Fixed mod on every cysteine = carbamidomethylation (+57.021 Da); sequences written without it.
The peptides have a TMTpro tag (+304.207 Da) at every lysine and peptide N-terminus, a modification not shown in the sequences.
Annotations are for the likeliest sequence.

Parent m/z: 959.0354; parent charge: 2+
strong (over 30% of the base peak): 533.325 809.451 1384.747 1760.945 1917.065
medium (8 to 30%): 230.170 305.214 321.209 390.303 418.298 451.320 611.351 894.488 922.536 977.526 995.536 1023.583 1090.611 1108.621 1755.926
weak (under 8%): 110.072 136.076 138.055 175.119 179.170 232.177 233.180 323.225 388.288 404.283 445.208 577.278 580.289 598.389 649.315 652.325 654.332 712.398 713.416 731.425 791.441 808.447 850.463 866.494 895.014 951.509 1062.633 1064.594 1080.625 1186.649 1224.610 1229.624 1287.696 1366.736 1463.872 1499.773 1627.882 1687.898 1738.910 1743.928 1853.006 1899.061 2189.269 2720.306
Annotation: 136.08 = Y immonium | 305.21 = cleaved tag | 390.30 = a1 | 418.30 = b1 | 451.32 = y1 | 533.33 = b2 | 611.35 = y2 | 712.40 = y3 | 713.42 = b4-18 | 731.43 = b4 | 791.44 = y4-18 | 809.45 = y4 | 866.49 = a5 | 894.49 = b5 | 922.54 = y5 | 977.53 = b6-18 | 995.54 = b6 | 1023.58 = y6 | 1080.63 = a7 | 1090.61 = b7-18 | 1108.62 = b7 | 1186.65 = y7 | 1287.70 = y8 | 1366.74 = y9-18 | 1384.75 = y9 | 1499.77 = y10 | 1917.07 = precursor
Possible peptides:
- IDPTYTLPTCK, 99%
Intensity explained: 72%
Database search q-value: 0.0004
Precursor neutral mass: 1916.056 Da

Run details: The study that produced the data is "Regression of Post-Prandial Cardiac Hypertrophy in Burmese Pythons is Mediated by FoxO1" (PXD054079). Derived from Python bivittatus. Ventricle lysed in SDS buffer, reduced/alkylated, SP3 digestion with Lys-C/trypsin, TMTpro 16-plex labelling, high-pH reversed-phase fractionation into 12 fractions, nano C18 LC on Q Exactive HF-X, HCD MS2 data-dependent top-15. Experimental condition: material: heart ventricle tissue; mixed: pooled feeding timepoints (TMT multiplex). Proteolysis: trypsin. Tandem mass spectra were obtained on Q Exactive HF-X. Fragment peaks have been charge-reduced to 1+ wherever their charge could be determined.